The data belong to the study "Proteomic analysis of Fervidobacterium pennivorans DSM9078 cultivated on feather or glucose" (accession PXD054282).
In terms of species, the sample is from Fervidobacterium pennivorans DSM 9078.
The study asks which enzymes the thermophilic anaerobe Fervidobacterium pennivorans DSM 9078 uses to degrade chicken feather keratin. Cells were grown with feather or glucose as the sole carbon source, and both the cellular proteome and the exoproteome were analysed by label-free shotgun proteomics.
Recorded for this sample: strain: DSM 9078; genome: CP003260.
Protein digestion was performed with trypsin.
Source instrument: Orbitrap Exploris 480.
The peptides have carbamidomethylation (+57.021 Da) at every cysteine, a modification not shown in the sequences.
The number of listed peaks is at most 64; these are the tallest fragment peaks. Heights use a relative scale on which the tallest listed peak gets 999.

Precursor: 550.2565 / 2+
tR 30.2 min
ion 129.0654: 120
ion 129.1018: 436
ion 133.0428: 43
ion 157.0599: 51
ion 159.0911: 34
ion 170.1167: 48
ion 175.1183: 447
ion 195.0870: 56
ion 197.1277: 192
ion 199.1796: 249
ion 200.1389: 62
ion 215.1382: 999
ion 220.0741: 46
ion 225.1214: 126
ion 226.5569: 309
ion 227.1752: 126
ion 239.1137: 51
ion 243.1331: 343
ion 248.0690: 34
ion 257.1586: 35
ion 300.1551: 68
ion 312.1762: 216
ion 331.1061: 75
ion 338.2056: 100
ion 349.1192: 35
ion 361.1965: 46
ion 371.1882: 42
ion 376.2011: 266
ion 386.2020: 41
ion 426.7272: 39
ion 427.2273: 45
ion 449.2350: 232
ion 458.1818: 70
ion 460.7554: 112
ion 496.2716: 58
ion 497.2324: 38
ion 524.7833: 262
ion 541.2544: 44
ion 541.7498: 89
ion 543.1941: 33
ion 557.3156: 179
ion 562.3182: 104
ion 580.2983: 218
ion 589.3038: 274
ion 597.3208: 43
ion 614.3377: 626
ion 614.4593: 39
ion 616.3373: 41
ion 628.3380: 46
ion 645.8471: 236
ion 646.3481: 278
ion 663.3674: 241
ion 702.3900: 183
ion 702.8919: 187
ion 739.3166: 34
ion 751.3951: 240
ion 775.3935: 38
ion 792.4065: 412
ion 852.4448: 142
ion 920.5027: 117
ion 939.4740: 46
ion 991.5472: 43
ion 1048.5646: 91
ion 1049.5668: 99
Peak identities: 133.0428: a1 | 159.0911: imm. W | 175.1183: y1 | 220.0741: a2 | 248.0690: b2 | 331.1061: b3-H2O | 349.1192: b3 | 361.1965: y2 | 376.2011: y6(2+) | 426.7272: y7(2+) | 541.2544: prec-H2O(2+) | 543.1941: b5 | 557.3156: y4 | 614.3377: y5 | 739.3166: b7 | 751.3951: y6 | 852.4448: y7 | 939.4740: y8
Sequence: CSTHGPVWR (confidence 0.99)
Modifications: only the fixed ones; Molecular formula: C47H70N16O13S; Explained intensity: 25%; Source protein: Flavoprotein (Ferpe_0664, H9UB99); Location: 222-230; Protein's organism: Fervidobacterium pennivorans; Neutral mass: 1098.498 Da; Stretches of unproven order: P6-V7